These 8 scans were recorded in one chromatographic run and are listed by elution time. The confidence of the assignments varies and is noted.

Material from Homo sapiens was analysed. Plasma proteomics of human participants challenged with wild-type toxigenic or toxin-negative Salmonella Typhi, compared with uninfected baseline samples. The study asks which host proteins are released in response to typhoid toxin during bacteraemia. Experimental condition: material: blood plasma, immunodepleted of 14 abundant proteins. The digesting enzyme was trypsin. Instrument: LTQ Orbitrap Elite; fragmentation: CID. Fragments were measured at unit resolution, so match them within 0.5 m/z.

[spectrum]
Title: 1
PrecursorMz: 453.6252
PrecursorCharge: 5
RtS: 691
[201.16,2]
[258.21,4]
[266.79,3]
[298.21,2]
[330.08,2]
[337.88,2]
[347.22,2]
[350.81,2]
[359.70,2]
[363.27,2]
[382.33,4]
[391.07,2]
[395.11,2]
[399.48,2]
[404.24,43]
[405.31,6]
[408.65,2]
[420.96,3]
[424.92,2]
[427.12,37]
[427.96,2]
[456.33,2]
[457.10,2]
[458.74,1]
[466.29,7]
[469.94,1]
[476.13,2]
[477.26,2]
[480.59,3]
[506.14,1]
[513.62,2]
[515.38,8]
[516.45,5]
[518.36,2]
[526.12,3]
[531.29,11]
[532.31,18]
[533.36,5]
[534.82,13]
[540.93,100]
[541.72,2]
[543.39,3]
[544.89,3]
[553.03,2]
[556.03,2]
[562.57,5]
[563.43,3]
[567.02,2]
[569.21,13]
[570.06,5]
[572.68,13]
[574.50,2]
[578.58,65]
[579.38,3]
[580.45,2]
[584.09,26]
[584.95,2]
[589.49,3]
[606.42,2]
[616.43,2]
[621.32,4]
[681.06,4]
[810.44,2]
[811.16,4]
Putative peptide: C[Carbamidomethyl]TTNKLSEKHEGSFIQGAEK
Certainty: 90%
Modifications: carbamidomethylation on C1 | Cleavages seen: 4 of 19
Fragment annotation:
- y3, 347.22
- y4, 404.24
- y5, 532.31
- b14^3, 540.93
- b15^3, 578.58
- y5-NH3, 515.38
- b14-H2O^3, 534.82
- y4 isotope, 405.31

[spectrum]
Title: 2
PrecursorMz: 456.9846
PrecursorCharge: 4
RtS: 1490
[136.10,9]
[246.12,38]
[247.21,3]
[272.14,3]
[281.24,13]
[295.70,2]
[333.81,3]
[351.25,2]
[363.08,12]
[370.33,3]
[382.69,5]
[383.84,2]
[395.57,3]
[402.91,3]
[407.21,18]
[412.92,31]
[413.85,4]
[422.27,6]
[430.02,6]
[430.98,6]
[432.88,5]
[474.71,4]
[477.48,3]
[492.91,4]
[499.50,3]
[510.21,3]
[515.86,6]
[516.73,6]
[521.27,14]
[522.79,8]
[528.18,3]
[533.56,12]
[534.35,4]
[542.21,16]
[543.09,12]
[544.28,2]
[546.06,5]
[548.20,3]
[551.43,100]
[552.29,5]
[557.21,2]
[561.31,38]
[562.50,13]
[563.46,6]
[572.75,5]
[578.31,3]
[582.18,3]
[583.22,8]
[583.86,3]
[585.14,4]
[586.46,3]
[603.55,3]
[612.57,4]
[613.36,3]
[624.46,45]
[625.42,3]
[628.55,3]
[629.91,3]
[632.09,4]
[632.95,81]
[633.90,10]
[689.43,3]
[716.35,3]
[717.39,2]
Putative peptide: KC[Carbamidomethyl]TKPDLSNGYISDVK
Certainty: 90%
Modifications: carbamidomethylation on C2 | Cleavages seen: 3 of 15
Fragment annotation:
- y2, 246.12
- y5, 561.31
- y5^2, 281.24
- y6^2, 363.08
- b10^2, 551.43
- b11^2, 632.95
- b10-H2O^2, 542.21
- immonium Y, 136.10
- y5 isotope, 562.50

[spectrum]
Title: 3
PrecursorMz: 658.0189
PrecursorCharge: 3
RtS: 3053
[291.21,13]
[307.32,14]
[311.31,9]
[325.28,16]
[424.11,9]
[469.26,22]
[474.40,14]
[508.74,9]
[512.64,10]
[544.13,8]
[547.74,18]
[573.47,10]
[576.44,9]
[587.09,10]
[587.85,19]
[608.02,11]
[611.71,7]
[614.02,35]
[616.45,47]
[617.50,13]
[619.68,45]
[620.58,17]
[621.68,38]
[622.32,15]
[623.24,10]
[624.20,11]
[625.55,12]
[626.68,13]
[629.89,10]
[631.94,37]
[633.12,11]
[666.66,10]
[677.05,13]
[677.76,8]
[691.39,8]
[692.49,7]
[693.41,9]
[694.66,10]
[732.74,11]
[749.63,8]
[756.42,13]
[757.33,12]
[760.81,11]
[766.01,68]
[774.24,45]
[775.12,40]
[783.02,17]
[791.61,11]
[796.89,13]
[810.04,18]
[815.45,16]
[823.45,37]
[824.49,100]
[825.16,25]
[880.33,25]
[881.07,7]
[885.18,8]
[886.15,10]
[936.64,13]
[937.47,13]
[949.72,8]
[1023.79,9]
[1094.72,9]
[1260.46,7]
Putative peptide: unknown

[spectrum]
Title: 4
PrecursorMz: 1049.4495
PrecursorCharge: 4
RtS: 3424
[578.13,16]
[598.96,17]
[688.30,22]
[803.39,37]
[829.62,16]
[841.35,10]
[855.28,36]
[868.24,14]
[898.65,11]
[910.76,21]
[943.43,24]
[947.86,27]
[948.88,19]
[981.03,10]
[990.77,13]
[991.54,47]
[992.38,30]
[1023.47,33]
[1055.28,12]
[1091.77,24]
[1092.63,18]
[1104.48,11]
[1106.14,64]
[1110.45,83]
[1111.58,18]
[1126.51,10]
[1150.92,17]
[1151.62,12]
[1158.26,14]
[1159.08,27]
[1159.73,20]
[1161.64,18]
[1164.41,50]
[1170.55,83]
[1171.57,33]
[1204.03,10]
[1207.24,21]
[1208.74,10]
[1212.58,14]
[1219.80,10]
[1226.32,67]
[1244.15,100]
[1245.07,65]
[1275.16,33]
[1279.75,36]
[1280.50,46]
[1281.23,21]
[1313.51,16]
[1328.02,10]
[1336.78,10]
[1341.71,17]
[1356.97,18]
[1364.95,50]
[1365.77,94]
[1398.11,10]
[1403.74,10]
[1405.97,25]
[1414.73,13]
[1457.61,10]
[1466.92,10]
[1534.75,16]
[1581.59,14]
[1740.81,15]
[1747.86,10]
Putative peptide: SVAVYGQYGGQPC[Carbamidomethyl]VGNAFETQSC[Carbamidomethyl]EPTRGC[Carbamidomethyl]PTEEGC[Carbamidomethyl]GER
Certainty: 99%
Modifications: carbamidomethylation on C13, carbamidomethylation on C23, carbamidomethylation on C29 and carbamidomethylation on C35 | Cleavages seen: 17 of 37
Fragment annotation:
- y5, 578.13
- y14^2, 803.39
- y16^2, 947.86
- y17^2, 991.54
- y19^2, 1106.14
- y20^2, 1170.55
- y21^2, 1244.15
- y22^2, 1279.75
- y23^2, 1336.78
- y24^2, 1364.95
- y24^3, 910.76
- y25^2, 1414.73
- y31^3, 1164.41
- y33^3, 1226.32
- y34^3, 1280.50
- y35^3, 1313.51
- b11, 1110.45
- b22^2, 1150.92
- b29^2, 1581.59
- y20-H2O^2, 1161.64
- b7-NH3, 688.30
- b8 or y15^2, 868.24
- b11 isotope, 1111.58

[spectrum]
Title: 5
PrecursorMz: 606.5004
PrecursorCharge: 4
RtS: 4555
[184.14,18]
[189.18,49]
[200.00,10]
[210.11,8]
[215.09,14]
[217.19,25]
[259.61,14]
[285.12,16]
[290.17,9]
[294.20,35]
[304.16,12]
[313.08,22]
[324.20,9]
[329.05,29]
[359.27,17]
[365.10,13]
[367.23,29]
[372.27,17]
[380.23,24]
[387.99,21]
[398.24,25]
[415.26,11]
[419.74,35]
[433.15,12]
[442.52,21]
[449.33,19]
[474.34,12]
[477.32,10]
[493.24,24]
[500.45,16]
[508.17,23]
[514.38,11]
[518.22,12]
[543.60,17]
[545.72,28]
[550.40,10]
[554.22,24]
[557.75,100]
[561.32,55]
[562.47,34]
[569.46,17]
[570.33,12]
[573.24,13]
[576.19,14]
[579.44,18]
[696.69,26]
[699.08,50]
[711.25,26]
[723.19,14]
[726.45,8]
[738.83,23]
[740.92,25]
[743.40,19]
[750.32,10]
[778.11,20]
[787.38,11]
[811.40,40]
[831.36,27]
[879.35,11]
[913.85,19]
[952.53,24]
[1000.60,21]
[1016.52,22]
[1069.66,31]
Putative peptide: none found

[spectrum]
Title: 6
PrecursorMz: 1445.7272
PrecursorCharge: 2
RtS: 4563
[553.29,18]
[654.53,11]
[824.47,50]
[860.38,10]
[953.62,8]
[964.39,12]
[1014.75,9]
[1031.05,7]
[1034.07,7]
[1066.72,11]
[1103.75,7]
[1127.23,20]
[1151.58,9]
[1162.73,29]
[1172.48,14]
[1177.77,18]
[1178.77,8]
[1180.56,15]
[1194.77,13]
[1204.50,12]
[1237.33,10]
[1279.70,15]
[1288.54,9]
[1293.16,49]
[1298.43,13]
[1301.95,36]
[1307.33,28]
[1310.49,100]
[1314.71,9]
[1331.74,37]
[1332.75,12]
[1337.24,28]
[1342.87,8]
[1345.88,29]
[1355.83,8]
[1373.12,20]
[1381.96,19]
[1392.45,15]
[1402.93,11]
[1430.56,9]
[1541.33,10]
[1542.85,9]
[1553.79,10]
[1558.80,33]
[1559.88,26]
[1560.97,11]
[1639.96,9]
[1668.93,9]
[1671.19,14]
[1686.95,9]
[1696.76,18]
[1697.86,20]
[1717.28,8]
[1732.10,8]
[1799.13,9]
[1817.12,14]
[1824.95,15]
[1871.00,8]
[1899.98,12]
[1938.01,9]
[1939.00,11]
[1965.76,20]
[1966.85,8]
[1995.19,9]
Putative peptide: SLAPYAQDTQEKLNHQLEGLTFQMK
Certainty: 99%
Modifications: none | Cleavages seen: 11 of 24
Fragment annotation:
- y4, 553.29
- y7, 824.47
- y8, 953.62
- y9, 1066.72
- y10, 1194.77
- y11, 1331.74
- y13, 1558.80
- y14, 1686.95
- y22^2, 1310.49
- y23^2, 1345.88
- b11, 1204.50
- b15, 1696.76
- b16, 1824.95
- b17, 1938.01
- b18^2, 1034.07
- b23^2, 1307.33
- y14-H2O, 1668.93
- b14-NH3, 1542.85
- b12-H2O or y11-NH3, 1314.71
- b15 isotope, 1697.86
- b17 isotope, 1939.00

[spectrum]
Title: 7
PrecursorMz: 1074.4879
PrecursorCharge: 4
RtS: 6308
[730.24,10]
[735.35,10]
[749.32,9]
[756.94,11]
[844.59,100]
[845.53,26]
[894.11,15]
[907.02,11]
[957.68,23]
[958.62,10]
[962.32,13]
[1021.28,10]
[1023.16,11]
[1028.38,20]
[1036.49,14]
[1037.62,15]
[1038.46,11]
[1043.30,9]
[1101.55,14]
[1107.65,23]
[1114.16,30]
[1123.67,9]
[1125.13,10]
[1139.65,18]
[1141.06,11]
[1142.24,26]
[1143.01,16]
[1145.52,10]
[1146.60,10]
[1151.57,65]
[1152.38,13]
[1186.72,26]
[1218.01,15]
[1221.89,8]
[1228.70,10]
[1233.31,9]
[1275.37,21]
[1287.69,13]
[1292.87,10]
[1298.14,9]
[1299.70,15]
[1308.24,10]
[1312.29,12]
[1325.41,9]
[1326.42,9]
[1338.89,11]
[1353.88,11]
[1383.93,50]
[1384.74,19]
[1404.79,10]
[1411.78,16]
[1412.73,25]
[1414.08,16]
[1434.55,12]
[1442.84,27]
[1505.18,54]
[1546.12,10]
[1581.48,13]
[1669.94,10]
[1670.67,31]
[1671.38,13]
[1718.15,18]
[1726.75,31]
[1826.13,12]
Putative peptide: AVYTC[Carbamidomethyl]NEGYQLLGEINYREC[Carbamidomethyl]DTDGWTNDIPIC[Carbamidomethyl]EVVK
Certainty: 90%
Modifications: carbamidomethylation on C5, carbamidomethylation on C20 and carbamidomethylation on C32 | Cleavages seen: 10 of 35
Fragment annotation:
- y7, 844.59
- y8, 957.68
- y10, 1186.72
- y11, 1287.69
- y21^2, 1292.87
- y23^2, 1414.08
- b11, 1299.70
- b12, 1412.73
- b21^2, 1275.37
- b24^2, 1411.78
- b28^2, 1669.94
- y7 isotope, 845.53
- y8 isotope, 958.62

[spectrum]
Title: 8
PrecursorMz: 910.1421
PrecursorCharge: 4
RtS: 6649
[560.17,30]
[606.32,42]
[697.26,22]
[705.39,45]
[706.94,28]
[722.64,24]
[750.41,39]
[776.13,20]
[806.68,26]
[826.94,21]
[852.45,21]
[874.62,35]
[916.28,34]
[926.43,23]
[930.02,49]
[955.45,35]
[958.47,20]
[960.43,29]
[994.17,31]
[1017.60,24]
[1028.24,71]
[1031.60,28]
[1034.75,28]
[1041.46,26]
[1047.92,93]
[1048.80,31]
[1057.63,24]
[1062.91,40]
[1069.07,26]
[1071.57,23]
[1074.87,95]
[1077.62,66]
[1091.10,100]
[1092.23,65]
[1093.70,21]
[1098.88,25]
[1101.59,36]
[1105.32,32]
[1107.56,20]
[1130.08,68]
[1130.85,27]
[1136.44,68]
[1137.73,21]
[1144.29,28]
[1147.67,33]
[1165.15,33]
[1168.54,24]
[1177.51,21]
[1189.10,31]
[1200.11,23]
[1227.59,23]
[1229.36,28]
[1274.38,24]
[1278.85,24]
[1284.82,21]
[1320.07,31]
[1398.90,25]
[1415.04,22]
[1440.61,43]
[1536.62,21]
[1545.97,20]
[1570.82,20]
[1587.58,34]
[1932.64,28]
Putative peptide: TMGYQDFADVVC[Carbamidomethyl]YTQKADSPMDDFFQC[Carbamidomethyl]VNGK
Certainty: 90%
Modifications: carbamidomethylation on C12 and carbamidomethylation on C27 | Cleavages seen: 10 of 30
Fragment annotation:
- y6, 705.39
- y7, 852.45
- y10, 1229.36
- y16^2, 930.02
- y17^2, 994.17
- y27^3, 1062.91
- b11, 1227.59
- b18^2, 1047.92
- b19^2, 1091.10
- b23^2, 1320.07
- y5-NH3, 560.17